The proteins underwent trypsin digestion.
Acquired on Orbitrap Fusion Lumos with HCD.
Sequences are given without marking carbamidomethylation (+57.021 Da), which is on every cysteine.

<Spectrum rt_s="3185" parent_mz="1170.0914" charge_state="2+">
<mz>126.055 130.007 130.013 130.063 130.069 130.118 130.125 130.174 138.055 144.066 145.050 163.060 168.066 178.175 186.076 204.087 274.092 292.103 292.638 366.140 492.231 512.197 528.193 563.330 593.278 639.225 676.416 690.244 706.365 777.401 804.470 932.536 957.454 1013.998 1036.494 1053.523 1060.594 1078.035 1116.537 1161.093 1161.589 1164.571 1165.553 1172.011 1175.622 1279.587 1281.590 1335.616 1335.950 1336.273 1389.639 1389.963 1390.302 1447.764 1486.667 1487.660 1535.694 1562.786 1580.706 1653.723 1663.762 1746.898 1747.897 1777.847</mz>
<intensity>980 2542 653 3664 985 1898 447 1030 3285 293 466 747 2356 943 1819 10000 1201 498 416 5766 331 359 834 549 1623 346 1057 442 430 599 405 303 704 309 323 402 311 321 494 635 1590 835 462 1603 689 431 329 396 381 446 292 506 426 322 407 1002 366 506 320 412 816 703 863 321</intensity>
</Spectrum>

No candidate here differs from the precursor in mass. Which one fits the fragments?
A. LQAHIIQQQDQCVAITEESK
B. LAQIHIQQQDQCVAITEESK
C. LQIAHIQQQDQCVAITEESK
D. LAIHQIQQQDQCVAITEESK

LAQIHIQQQDQCVAITEESK, listed as B. Per candidate, the matched b and y ions number 19 for A, 21 for B, 19 for C and 19 for D.

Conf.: confident
Explained peaks:
y(4)	492.231
y(5)	593.278
y(6)	706.365
y(7)	777.401
y(9)	1036.494
y(10)	1164.571
y(11)	1279.587
y(13)	1535.694
y(14)	1663.762
y(16)(2+)	957.454
y(17)(2+)	1013.998
y(18)(2+)	1078.035
b(5)	563.330
b(6)	676.416
b(7)	804.470
b(8)	932.536
b(9)	1060.594
b(10)	1175.622
b(13)	1562.786
b(15)	1746.898
b(18)(2+)	1053.523
y(12)-H2O	1389.639
parent-H2O(2+)	1161.093
parent-NH3(2+)	1161.589
b(15) isotope	1747.897